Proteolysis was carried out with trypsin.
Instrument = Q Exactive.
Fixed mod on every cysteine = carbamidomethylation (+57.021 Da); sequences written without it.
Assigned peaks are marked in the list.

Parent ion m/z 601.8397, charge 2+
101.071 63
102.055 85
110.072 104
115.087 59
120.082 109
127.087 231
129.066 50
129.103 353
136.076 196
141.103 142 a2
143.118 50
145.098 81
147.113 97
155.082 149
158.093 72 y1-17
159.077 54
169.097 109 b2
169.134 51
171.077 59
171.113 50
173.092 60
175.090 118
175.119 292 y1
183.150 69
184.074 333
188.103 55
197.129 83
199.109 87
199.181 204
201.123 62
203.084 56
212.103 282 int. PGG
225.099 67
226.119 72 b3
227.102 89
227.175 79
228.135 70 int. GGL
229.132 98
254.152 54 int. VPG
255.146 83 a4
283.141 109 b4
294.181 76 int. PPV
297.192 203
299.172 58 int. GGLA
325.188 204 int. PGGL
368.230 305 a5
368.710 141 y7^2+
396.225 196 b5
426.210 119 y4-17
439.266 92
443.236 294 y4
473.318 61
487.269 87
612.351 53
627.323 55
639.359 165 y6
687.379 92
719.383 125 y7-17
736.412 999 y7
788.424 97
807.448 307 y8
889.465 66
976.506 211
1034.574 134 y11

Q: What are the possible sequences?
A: APGGLAPPVPGNR
Conf.: probable, 90%

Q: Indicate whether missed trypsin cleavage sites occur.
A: It has none.

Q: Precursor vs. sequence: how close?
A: From the calculated m/z, 601.8357, an error of +6.7 ppm follows.

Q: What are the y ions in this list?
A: y1, y4, y6, y7, y8 and y11.